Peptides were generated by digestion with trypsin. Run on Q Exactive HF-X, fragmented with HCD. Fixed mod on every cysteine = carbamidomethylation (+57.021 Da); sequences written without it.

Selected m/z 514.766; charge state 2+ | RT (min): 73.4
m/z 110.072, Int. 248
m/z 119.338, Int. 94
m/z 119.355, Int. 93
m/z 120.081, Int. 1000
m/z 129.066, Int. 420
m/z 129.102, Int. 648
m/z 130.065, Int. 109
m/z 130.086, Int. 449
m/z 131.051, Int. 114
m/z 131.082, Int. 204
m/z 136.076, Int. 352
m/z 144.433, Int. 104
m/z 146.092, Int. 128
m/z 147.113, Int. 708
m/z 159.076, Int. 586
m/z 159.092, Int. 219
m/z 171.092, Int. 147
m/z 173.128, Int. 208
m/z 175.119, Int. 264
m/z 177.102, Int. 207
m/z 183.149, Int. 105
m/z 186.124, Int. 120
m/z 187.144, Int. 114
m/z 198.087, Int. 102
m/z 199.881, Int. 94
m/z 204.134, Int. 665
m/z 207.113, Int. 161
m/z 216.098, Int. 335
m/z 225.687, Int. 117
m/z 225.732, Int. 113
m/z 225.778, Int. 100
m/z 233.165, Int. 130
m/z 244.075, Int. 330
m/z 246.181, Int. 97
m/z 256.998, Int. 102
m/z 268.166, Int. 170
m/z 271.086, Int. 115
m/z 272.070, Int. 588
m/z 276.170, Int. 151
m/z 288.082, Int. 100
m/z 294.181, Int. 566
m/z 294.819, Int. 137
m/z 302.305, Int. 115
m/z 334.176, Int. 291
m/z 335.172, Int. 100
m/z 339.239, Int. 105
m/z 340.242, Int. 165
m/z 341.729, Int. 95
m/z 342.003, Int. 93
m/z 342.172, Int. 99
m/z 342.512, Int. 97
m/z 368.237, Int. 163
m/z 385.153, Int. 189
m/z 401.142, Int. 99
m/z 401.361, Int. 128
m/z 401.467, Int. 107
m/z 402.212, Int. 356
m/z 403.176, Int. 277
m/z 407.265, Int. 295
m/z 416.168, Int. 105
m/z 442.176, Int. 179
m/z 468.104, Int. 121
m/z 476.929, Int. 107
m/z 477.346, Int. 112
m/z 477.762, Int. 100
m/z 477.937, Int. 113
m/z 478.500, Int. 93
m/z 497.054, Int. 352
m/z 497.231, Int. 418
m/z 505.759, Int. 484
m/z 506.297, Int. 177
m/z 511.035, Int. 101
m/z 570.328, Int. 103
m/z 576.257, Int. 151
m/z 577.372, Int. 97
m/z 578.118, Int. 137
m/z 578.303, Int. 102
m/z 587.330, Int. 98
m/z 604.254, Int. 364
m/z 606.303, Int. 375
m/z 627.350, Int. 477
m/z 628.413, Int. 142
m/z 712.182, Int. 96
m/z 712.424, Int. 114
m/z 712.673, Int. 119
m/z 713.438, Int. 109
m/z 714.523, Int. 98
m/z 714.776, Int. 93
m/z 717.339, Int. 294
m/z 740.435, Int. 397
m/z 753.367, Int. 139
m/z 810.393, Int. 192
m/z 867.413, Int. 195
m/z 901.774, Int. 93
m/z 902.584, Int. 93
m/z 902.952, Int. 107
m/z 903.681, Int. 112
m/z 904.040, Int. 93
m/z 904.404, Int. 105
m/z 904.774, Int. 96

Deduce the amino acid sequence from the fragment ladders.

The neutral mass of the precursor (m/z 514.766, 2+) is 1027.517 Da.

y series, read from the C-terminus, starting from water plus a proton (19.018):
y1 147.113: +128.095 = K
y2 294.181: +147.068 = F
y3 407.265: +113.084 = L/I
y4 570.328: +163.063 = Y
y5 627.350: +57.022 = G
y6 740.435: +113.085 = L/I
Interval from the last y ion to the full peptide (MH+): 288.09 = perhaps C(+57.02) + Q (order unknown)

Together the steps give [288.09]LGYLFK, with each open stretch written as its mass. Leu and Ile weigh the same, so both are written L.

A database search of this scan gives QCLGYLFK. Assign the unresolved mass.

- QC(cam): calculated 288.089, observed 288.09
The whole peptide comes to 1027.516 Da, against 1027.517 measured.

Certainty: 99%
Peaks accounted for:
y1	147.113
y2	294.181
y3	407.265
y4	570.328
y5	627.350
y6	740.435
y1-H2O	129.102
y1-NH3	130.086
y2-H2O	276.170
b2-H2O	271.086
b2-NH3	272.070
b3-NH3	385.153
b4-NH3	442.176
b5-H2O	604.254
b6-H2O	717.339
parent-H2O 2+	505.759
internal LGY	334.176
imm F	120.081
imm Y	136.076